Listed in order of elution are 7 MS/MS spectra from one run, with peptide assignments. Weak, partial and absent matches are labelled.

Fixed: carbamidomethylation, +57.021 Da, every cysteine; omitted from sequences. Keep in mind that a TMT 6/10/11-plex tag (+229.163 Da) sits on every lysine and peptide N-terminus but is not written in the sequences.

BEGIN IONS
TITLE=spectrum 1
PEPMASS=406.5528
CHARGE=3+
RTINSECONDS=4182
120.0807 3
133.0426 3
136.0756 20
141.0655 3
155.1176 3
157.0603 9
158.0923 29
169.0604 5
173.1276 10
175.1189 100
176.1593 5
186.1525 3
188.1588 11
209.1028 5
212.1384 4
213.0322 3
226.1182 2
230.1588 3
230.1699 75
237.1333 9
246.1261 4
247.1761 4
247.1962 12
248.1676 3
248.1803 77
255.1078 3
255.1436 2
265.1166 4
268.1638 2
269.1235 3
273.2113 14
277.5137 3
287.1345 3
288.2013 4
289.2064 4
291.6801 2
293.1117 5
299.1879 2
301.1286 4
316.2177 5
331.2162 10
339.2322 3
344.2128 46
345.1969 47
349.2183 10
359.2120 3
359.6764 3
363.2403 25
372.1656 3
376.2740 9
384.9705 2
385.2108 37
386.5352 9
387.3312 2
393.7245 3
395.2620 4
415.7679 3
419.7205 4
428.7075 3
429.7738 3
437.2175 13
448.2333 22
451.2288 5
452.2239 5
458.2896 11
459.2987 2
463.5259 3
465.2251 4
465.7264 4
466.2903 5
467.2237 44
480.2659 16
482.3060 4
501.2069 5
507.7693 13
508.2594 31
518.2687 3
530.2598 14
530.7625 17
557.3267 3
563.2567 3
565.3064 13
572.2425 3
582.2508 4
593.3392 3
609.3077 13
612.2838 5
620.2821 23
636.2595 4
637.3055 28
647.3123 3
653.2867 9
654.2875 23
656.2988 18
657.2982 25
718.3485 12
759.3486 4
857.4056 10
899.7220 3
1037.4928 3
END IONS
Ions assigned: y1 +R 175.12, y2 +L 288.20, y3 +C 448.23, y4 +D 563.26, y5 +G 620.28, y7²⁺ +PR 437.22, b1 +N 344.21, b3²⁺ +PR 299.19, b5²⁺ +GD 385.21, b6²⁺ +C 465.23, y1-NH3 158.09, y6-NH3 759.35, y7-NH3²⁺ 428.71, a1 316.22, imm(C(cam)) 133.04, intact tag 230.17, b6²⁺ isotope 465.73
Candidate: NPRGDCLR selected as M+1 (99%)
Formula: C46[13C]4H86N17[15N]O15S
Matched intensity: 33%
Cleavages seen: 6 of 7
From protein: Mucin-5AC (MUC5AC, P98088)
Protein positions: 1191-1198
Stretches of unproven order: P2-R3

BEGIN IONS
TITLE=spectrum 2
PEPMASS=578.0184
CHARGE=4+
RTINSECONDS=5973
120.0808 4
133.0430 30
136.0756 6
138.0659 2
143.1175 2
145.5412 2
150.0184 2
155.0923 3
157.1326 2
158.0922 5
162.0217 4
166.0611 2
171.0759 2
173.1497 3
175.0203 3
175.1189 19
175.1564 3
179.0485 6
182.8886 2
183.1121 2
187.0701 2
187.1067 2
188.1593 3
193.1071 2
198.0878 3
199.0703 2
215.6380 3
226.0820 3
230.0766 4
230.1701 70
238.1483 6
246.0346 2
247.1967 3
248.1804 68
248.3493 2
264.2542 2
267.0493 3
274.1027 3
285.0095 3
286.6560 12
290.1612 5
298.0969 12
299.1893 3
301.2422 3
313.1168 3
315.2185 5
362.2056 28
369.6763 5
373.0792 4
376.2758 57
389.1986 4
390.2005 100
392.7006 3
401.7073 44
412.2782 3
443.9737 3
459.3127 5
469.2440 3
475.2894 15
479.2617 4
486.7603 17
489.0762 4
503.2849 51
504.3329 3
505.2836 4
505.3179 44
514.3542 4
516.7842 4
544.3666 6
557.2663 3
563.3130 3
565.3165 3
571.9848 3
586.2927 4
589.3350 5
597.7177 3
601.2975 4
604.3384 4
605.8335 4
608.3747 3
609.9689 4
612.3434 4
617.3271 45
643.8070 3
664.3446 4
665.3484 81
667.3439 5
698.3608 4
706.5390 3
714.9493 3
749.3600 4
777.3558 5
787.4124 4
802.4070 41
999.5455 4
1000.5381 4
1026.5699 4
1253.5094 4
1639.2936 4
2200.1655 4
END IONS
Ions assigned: y1 +K 376.28, y2 +E 505.32, y3 +C 665.35, y4 +H 802.41, y4²⁺ 401.71, y6²⁺ +GI 486.76, b1 +C 390.20, b2 +L 503.28, b3 +N 617.33, b4 +C 777.36, y4-H2O²⁺ 392.70, a1 362.21, a2 475.29, a3 589.34, a4 749.36, int. ND 230.08, int. TDG 274.10, int. HC 298.10, imm(C(cam)) 133.04, intact tag 230.17
Candidate: CLNCNDNTDGIHCEK selected as M+1 (95%)
Formula: C86[13C]8H152N26[15N]2O33S3
Matched intensity: 65%
Cleavages seen: 9 of 14
From protein: Laminin subunit gamma-2 (LAMC2, Q13753)
Protein positions: 53-67
Stretches of unproven order: N5-D9, G10-I11

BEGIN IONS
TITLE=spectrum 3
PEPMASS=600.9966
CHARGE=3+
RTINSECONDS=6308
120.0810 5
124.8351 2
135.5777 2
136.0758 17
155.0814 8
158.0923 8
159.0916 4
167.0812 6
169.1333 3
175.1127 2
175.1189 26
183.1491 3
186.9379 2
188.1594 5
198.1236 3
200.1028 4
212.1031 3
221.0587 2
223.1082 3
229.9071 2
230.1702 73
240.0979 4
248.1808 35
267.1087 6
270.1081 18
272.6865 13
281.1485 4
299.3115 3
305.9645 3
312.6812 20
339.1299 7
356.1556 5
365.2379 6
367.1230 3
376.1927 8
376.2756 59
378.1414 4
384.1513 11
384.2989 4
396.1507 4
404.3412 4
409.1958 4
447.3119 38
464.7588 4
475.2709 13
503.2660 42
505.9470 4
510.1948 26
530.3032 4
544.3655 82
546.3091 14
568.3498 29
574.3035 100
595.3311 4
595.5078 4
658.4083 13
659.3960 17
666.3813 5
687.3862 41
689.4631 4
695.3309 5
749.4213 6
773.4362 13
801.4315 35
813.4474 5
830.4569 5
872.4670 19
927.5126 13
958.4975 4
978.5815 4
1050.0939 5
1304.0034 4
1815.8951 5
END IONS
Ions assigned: y1 +K 376.28, y2 +A 447.31, y3 +P 544.37, y3²⁺ 272.69, y4 +N 658.41, y5 +D 773.44, y6 +G 830.46, y7 +P 927.51, b3 +GSE 503.27, b4 +A 574.30, b5 +I 687.39, b6 +N 801.43, b7 +A 872.47, a3 475.27, a4 546.31, a5 659.40, int. PG 155.08, int. NP 212.10, int. PGD 270.11, int. PGDN 384.15, intact tag 230.17
Candidate: GSEAINAPGDNPAK selected as M+2 (99%)
Formula: C71[13C]8H129N19[15N]2O26
Matched intensity: 64%
Cleavages seen: 11 of 13
From protein: Complement C1r subcomponent-like protein (C1RL, Q9NZP8)
Protein positions: 177-190
Stretches of unproven order: G1-E3

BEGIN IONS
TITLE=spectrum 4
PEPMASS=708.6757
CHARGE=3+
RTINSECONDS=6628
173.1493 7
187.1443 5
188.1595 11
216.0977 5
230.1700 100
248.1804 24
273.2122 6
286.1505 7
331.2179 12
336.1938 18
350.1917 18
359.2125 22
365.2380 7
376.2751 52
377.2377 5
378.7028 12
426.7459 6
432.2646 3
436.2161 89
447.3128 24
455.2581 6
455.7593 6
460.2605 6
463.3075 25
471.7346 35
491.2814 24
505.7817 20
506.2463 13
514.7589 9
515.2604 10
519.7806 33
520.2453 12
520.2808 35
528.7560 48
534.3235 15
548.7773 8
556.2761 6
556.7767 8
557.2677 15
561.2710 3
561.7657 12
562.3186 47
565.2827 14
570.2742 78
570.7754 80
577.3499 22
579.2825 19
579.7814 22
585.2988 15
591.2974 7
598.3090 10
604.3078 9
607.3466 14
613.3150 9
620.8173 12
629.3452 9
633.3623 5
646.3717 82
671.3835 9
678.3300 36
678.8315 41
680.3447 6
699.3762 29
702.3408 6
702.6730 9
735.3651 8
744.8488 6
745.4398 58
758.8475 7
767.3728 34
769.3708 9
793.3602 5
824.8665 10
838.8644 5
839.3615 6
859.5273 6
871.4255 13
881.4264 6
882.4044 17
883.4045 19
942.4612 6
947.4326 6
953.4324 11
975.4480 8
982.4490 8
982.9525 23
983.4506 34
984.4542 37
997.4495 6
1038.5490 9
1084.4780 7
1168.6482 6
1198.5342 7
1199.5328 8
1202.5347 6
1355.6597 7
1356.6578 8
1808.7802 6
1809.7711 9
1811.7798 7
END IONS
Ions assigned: none made
Candidate: unassigned

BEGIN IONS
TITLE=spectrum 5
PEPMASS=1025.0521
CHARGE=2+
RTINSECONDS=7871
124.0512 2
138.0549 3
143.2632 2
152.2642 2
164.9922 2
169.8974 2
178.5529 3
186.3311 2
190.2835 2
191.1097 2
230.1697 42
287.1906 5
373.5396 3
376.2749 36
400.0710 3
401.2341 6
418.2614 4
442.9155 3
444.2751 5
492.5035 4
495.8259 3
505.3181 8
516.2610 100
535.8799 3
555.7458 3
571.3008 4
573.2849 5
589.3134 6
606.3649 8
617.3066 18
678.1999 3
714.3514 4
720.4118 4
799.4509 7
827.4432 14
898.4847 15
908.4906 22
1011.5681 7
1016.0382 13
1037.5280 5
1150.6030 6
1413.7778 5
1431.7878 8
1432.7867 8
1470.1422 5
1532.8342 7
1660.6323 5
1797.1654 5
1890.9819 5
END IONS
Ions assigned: y1 +K 376.27, y2 +E 505.32, y3 +T 606.36, y4 +N 720.41, y6 +ST 908.49, y7 +E 1037.53, y8 +L 1150.60, y11 +PLA 1431.79, y12 +T 1532.83, b1 +G 287.19, b2 +N 401.23, b3 +D 516.26, b4 +T 617.31, b6 +PL 827.44, b7 +A 898.48, b8 +L 1011.57, y11-H2O 1413.78, a4 589.31, a6 799.45, precursor-NH3²⁺ 1016.04, intact tag 230.17, y11 isotope 1432.79
Candidate: GNDTPLALESTNTEK selected as M+1 (99%)
Formula: C81[13C]8H148N20[15N]2O32
Matched intensity: 79%
Cleavages seen: 12 of 14
From protein: E3 ubiquitin-protein ligase HUWE1 (HUWE1, Q7Z6Z7)
Protein positions: 1719-1733
Stretches of unproven order: P5-L6, S10-T11

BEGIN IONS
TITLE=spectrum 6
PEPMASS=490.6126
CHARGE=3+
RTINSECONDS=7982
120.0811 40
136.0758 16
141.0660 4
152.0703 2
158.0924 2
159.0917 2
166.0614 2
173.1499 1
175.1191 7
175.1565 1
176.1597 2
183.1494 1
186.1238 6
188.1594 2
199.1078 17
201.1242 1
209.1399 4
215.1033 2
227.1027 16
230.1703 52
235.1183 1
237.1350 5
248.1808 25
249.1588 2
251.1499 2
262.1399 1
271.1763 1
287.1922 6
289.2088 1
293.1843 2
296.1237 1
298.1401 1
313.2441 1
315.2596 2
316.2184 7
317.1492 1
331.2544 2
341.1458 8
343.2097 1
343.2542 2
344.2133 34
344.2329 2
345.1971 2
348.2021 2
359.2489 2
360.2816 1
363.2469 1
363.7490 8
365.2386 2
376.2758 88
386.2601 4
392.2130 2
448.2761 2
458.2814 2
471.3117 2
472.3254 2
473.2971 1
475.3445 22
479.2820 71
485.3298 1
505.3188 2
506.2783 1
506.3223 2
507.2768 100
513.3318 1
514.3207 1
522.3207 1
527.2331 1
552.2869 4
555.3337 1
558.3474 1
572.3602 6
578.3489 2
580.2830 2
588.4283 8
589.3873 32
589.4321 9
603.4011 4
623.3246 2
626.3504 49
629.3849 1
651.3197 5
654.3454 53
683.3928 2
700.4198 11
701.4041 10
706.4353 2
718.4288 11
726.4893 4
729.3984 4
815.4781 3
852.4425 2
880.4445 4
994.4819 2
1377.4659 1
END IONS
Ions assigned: y1 +K 376.28, y2 +V 475.34, y3 +N 589.39, y4 +E 718.43, y5 +P 815.48, b1 +G 287.19, b2 +G 344.21, b3 +Y 507.28, b4 +F 654.35, b6 +PE 880.44, b7 +N 994.48, y1-NH3 359.25, y3-NH3 572.36, y4-H2O 700.42, y4-NH3 701.40, a2 316.22, a3 479.28, a4 626.35, a6 852.44, int. PE-CO 199.11, int. PE 227.10, int. PEN 341.15, imm(F) 120.08, imm(Y) 136.08, intact tag 230.17
Candidate: GGYFPENVK selected as M+1 (99%)
Formula: C63[13C]8H107N13[15N]2O18
Matched intensity: 78%
Cleavages seen: 8 of 8
From protein: Protein flightless-1 homolog (FLII, Q13045)
Protein positions: 22-30
Stretches of unproven order: none

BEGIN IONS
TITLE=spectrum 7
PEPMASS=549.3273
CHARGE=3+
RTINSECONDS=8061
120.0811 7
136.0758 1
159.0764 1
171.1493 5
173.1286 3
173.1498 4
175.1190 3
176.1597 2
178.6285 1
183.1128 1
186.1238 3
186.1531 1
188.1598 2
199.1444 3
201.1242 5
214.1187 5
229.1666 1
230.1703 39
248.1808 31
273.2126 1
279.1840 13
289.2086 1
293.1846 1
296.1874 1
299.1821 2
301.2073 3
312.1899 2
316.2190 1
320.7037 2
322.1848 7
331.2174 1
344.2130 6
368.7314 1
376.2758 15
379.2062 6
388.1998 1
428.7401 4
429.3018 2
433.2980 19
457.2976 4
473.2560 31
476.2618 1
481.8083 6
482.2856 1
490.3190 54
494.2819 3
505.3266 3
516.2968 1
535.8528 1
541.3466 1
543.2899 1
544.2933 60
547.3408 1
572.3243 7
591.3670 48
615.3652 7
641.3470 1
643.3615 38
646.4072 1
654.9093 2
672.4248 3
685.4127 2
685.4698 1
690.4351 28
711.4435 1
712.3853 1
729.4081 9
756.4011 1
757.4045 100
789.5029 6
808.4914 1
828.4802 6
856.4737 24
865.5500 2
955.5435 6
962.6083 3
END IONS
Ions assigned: y1 +K 376.28, y2 +G 433.30, y3 +G 490.32, y4 +T 591.37, y4²⁺ 296.19, y5 +V 690.44, y6 +V 789.50, b1 +A 301.21, b3 +GD 473.26, b4 +A 544.29, b5 +V 643.36, b6 +N 757.40, b7 +V 856.47, b8 +V 955.54, y5-H2O 672.42, a1 273.21, a4 516.30, a5 615.37, a6 729.41, a7 828.48, int. TG 159.08, int. VV-CO 171.15, int. VT-CO 173.13, int. VT-H2O 183.11, int. VN-CO 186.12, int. VV 199.14, int. VT 201.12, int. VN 214.12, intact tag 230.17
Candidate: AGDAVNVVVTGGK selected as M+1 (99%)
Formula: C66[13C]8H127N17[15N]2O22
Matched intensity: 77%
Cleavages seen: 11 of 12
From protein: EMILIN-2 (EMILIN2, Q9BXX0)
Protein positions: 1016-1028
Stretches of unproven order: G2-D3

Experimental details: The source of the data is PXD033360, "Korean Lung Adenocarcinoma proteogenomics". The origin of the sample is Homo sapiens. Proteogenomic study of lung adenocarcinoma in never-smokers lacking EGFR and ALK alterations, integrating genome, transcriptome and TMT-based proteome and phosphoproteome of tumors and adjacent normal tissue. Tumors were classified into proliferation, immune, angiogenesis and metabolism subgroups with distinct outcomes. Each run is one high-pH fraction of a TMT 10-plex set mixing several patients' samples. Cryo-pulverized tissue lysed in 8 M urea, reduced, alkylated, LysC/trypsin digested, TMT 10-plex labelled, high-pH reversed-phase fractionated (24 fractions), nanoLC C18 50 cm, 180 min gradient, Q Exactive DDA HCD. Conditions of this sample: material: lung tissue; clinical group: never-smoker lung adenocarcinoma without EGFR or ALK alteration; extract: tryptic peptides, high-pH reversed-phase fraction, global proteome; fraction: 24. Proteolytic enzyme: trypsin. Data were collected with HCD fragmentation on Q Exactive.